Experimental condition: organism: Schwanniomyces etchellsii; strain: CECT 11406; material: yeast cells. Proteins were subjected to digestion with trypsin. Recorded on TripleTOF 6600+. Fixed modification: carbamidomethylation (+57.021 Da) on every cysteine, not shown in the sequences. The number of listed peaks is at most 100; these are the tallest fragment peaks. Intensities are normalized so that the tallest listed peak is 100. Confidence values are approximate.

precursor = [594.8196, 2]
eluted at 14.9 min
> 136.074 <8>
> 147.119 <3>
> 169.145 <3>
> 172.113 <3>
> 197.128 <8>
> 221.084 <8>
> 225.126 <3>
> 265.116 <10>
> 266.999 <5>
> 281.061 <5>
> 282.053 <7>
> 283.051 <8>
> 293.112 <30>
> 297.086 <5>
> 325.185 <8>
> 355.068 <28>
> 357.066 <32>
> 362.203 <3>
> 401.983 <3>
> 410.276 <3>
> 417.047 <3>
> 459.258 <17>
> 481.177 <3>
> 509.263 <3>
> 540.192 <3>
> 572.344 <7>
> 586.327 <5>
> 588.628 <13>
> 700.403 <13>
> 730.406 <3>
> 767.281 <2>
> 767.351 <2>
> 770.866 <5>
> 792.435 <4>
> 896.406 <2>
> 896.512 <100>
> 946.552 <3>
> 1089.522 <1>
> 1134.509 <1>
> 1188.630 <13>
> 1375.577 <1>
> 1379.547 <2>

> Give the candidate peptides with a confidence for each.
YEPVQLPSQK (0.90)

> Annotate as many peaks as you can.
imm(Y) (136.07), internal-PV (197.13), a2 (265.12), b2 (293.11), internal-PVQ (325.19), y3 (362.20), y4 (459.26), y5 (572.34), y6 (700.40), y8 (896.51), precursor (1188.63)

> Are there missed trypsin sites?
None were missed.

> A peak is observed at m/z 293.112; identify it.
For m/z 293.112, the assignment is b2: the first 2 residues (YE), charge 1+.

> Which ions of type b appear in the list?
b2.

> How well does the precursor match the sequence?
Taking 594.8166 as the calculated m/z, the error equals +5.1 ppm.